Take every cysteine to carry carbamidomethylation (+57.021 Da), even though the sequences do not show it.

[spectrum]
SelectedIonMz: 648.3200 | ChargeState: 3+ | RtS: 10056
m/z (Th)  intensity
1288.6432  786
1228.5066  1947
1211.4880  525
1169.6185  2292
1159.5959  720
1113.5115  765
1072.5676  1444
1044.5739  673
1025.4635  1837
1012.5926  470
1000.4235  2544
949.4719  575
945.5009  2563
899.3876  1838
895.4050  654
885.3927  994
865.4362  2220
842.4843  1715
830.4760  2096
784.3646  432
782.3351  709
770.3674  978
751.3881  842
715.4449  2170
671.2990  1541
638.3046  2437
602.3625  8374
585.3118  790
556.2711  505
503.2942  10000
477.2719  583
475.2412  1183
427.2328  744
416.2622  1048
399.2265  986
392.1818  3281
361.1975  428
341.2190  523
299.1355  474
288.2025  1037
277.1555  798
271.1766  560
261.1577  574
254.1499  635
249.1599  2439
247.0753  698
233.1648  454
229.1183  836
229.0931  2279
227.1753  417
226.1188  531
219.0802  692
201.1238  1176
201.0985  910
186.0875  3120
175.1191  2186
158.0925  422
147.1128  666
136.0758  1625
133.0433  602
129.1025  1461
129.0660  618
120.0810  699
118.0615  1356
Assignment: (carb)-GQPSNKEDVDDLVSQLR
Confidence: 99%
Alternative assignments: none close
Modified residues: carbamylation on the N-terminus; Theoretical neutral mass: 1941.9392 Da; Error: -0.5 ppm; Intensity explained: 51%; Cleavages seen: 12 of 16; From protein: Nucleoprotein TPR (TPR, P12270); Residues: 926-942; Protein's organism: Homo sapiens; Precursor neutral mass: 1941.938 Da
Marked peaks: 175.1191 = y1+, 288.2025 = y2+, 416.2622 = y3+, 503.2942 = y4+, 602.3625 = y5+, 715.4449 = y6+, 830.4760 = y7+, 945.5009 = y8+, 1044.5739 = y9+, 1159.5959 = y10+, 1288.6432 = y11+, 229.0931 = b2+, 784.3646 = b7+, 899.3876 = b8+, 1228.5066 = b11+, 671.2990 = b12++, 158.0925 = y1-NH3+, 271.1766 = y2-NH3+, 1211.4880 = b11-NH3+, 201.0985 = a2+, 201.1238 = DL-CO internal, 226.1188 = QP internal, 229.1183 = DL internal, 299.1355 = PSN internal, 427.2328 = PSNK internal, 556.2711 = PSNKE internal

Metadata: The sample was prepared from Homo sapiens. Sample conditions: strain: HEK293T; material: cells; method: Q Exactive, data-dependent MS/MS. The protease used was trypsin. Note that fragmentation was by HCD.